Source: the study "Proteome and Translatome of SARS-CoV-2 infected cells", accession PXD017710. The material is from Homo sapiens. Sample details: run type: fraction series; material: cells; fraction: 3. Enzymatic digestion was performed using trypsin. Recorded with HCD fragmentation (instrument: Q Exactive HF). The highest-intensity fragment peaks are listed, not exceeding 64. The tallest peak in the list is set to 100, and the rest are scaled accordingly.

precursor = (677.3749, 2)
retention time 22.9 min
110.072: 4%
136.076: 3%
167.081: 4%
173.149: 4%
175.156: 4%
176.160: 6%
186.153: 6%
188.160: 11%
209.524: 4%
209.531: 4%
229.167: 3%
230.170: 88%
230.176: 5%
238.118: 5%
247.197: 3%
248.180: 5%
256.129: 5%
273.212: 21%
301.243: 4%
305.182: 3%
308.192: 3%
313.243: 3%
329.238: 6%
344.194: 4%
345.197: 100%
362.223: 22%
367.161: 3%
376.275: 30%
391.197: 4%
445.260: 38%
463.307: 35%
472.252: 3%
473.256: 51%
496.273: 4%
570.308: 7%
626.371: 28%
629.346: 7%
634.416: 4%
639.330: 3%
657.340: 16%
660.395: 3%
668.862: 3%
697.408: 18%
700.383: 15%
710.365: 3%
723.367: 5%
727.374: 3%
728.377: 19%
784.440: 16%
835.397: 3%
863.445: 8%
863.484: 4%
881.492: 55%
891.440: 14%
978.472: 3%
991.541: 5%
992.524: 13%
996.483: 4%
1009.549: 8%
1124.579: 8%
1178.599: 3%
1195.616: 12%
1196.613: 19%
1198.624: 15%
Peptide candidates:
- (+229.16)-DQPSAYSK(+229.16) 99%
Mods: a TMT 6/10/11-plex tag on the N-terminus and a TMT 6/10/11-plex tag on K8; Chemical formula: C54[13C]8H98N12[15N]2O19; Calculated mass: 1352.7342 Da; Bonds covered: 7 of 7; Neutral mass: 1352.735 Da; Order taken from the database: none
Peak labels: 376.275: y1, 463.307: y2, 626.371: y3, 697.408: y4, 784.440: y5, 881.492: y6, 1009.549: y7, 345.197: b1, 473.256: b2, 570.308: b3, 657.340: b4, 728.377: b5, 891.440: b6, 978.472: b7, 863.484: y6-H2O, 991.541: y7-H2O, 992.524: y7-NH3, 496.273: y7-H2O++, 639.330: b4-H2O, 710.365: b5-H2O, 445.260: a2, 629.346: a4, 700.383: a5, 863.445: a6, 668.862: precursor-NH3++, 238.118: internal PSA-H2O, 256.129: internal PSA, 136.076: immonium Y, 230.170: whole tag